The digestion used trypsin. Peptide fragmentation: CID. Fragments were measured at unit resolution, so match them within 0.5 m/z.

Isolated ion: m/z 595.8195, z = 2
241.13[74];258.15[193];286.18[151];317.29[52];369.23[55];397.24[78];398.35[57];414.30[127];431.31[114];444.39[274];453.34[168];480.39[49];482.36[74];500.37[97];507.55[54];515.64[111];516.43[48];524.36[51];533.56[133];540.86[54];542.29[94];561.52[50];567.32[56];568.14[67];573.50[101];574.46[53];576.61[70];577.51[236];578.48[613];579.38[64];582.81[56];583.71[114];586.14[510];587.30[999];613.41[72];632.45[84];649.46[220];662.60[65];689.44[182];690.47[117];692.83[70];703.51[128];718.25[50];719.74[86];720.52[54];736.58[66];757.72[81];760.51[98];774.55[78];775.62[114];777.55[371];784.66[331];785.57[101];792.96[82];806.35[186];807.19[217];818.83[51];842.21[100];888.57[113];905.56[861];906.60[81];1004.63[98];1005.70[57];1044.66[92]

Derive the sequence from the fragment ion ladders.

Precursor m/z = 595.8195, charge = 2+, neutral mass = 1189.624 Da.

y ions, from the C-terminus, starting at water plus a proton (19.018):
y(n) 317.29: +298.27 = residues left unassigned
y(n) 431.31: +114.02 = N
y(n) 578.48: +147.17 = F
y(n) 649.46: +70.98 = A
y(n) 777.55: +128.09 = K/Q
y(n) 905.56: +128.01 = K/Q
y(n) 1004.63: +99.07 = V
Beyond the last y ion, up to the whole peptide (MH+): 186.00 = W

We read the b series from the N-terminus, starting from a proton (1.007):
b2 286.18: +285.17 = a gap consistent with E + R, or V + W
b3 414.30: +128.12 = K/Q
b4 542.29: +127.99 = K/Q
b5 613.41: +71.12 = A
b(n) 1044.66: +431.25 = residues left unassigned
Last b ion to whole peptide (MH+, less water): 127.96 = K/Q

From b 1044.66, y 317.29 and the neutral mass: 170.31 = a gap consistent with A + V, or G + L/I

Result: WV(K/Q)(K/Q)AFN{170.31}(K/Q), incomplete where a mass is shown.

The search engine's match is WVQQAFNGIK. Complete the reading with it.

Gap 170.31 -> GI (170.106)
Its calculated mass is 1189.624 Da, and the precursor gives 1189.624.

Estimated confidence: very high
Peaks accounted for: 317.29: y3+; 431.31: y4+; 578.48: y5+; 649.46: y6+; 777.55: y7+; 905.56: y8+; 453.34: y8++; 1004.63: y9+; 286.18: b2+; 414.30: b3+; 542.29: b4+; 613.41: b5+; 1044.66: b9+; 632.45: y6-NH3+; 888.57: y8-NH3+; 397.24: b3-NH3+; 524.36: b4-H2O+; 258.15: a2+; 760.51: b6+ or y7-NH3+; 587.30: prec-H2O++; 579.38: y5+ isotope; 906.60: y8+ isotope; 1005.70: y9+ isotope